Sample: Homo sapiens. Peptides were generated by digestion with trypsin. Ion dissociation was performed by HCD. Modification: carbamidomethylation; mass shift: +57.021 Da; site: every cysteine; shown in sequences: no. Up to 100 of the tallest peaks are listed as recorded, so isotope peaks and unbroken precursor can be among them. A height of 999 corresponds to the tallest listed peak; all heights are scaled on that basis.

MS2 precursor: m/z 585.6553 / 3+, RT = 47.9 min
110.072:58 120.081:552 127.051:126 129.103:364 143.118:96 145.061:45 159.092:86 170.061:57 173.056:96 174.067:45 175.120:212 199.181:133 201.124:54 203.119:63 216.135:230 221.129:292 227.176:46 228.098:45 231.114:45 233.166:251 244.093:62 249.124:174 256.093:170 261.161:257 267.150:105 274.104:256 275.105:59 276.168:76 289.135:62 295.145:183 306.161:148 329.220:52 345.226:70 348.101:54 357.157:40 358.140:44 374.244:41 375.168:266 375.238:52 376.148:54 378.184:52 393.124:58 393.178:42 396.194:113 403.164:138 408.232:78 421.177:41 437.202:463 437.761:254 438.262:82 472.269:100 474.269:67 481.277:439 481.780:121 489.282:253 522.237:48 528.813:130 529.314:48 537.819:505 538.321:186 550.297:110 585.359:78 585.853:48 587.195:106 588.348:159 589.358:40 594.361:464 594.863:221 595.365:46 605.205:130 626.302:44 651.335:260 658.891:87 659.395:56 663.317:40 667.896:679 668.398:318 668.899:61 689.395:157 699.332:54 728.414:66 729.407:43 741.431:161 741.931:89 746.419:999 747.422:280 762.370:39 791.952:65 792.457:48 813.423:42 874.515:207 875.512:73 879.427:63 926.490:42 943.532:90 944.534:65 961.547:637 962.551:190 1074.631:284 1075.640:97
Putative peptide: GDTFFIISKGTVNVTR
Conf.: confident
Mods: none
Formula: C79H127N21O24
Explained intensity: 77%
Measured neutral mass: 1753.944 Da
Order not shown by the fragments: G1-D2
Peaks accounted for:
imm. F: 120.081
a2: 145.061
b2: 173.056
y1: 175.120
internal-II-CO: 199.181
internal-IS: 201.124
internal-SK: 216.135
internal-TF-CO: 221.129
internal-II: 227.176
internal-TF-H2O: 231.114
internal-FI-CO: 233.166
internal-TF: 249.124
b3-H2O: 256.093
internal-FI: 261.161
internal-FF-CO: 267.150
b3: 274.104
b3 isotope: 275.105
y2: 276.168
internal-FF: 295.145
internal-ISK: 329.220
internal-FII: 374.244
y3: 375.238
internal-TFF-H2O: 378.184
a4: 393.178
internal-TFF: 396.194
b4-H2O: 403.164
internal-FFI: 408.232
b4: 421.177
y8 2+: 437.761
y8 2+ isotope: 438.262
y9-H2O 2+: 472.269
y9 2+: 481.277
y9 2+ isotope: 481.780
y4: 489.282
y10-H2O 2+: 528.813
y10-H2O 2+ isotope: 529.314
y10 2+: 537.819
y10 2+ isotope: 538.321
y5: 588.348
y11 2+: 594.361
y11 2+ isotope: 594.863
y11 2+ 2nd isotope: 595.365
y12-H2O 2+: 658.891
y12-H2O 2+ isotope: 659.395
b6-H2O: 663.317
y12 2+: 667.896
y12 2+ isotope: 668.398
y12 2+ 2nd isotope: 668.899
y6: 689.395
y7-H2O: 728.414
y13 2+: 741.431
y13 2+ isotope: 741.931
y7: 746.419
y7 isotope: 747.422
y14 2+: 791.952
y14 2+ isotope: 792.457
y8: 874.515
y8 isotope: 875.512
y9-H2O: 943.532
y9-H2O isotope: 944.534
y9: 961.547
y9 isotope: 962.551
y10: 1074.631
y10 isotope: 1075.640